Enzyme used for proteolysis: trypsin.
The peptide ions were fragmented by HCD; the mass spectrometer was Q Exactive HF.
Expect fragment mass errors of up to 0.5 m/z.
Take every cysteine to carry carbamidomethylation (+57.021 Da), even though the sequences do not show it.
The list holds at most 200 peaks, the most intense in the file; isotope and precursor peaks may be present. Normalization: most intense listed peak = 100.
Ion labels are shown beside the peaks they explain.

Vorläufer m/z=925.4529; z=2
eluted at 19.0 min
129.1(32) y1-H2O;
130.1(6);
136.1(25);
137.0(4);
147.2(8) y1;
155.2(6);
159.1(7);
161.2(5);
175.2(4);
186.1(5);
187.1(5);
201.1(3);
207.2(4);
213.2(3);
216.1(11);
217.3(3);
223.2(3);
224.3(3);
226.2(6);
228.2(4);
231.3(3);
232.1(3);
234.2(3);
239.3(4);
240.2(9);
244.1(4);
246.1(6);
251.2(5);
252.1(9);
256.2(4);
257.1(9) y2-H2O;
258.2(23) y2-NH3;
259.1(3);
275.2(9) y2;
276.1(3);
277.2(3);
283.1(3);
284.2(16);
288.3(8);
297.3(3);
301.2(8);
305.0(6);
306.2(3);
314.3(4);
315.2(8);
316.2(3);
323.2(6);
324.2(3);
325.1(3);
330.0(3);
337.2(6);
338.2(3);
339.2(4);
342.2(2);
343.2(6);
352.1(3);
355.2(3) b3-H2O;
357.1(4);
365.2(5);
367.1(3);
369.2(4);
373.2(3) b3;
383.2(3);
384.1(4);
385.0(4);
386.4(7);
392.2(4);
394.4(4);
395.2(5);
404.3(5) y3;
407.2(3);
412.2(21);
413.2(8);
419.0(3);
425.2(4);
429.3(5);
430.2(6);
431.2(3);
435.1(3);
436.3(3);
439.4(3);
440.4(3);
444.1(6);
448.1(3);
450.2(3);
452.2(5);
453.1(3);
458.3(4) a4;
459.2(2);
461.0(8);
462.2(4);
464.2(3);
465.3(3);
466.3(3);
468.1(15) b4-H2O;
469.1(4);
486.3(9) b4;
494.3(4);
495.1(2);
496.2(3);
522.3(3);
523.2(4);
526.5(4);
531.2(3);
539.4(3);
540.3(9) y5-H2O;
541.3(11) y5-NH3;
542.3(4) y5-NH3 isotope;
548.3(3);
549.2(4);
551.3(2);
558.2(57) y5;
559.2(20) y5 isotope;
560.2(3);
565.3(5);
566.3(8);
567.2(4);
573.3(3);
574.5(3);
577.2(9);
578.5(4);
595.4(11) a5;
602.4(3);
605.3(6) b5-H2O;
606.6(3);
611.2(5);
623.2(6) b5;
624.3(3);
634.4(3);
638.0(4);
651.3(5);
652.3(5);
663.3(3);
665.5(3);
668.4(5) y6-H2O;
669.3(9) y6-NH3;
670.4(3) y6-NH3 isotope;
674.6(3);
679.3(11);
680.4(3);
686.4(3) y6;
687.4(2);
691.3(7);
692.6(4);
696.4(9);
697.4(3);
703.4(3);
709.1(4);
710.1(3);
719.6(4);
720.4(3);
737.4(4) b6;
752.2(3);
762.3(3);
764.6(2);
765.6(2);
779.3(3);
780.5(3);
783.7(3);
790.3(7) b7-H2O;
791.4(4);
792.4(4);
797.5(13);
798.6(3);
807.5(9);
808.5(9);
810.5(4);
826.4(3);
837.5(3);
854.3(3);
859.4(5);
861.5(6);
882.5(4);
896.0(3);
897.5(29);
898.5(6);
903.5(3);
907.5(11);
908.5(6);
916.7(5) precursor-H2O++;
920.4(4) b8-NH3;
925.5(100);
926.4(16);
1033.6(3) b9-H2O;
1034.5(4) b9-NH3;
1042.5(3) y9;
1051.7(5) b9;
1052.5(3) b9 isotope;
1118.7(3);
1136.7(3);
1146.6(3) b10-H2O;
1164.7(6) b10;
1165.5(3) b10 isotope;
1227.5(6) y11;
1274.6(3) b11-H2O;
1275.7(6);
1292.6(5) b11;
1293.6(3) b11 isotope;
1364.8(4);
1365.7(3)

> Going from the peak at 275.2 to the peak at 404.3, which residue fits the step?
Gap 129.1: glutamate (E), residue mass 129.0.

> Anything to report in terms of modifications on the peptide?
No, none to report.

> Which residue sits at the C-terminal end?
It is lysine (K).

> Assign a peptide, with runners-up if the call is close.
EDKIHNAENIQPGEQK
Estimated confidence: firm

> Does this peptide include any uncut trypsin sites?
1 left uncut: after K3.

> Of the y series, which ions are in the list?
y1, y2, y3, y5, y6, y9 and y11.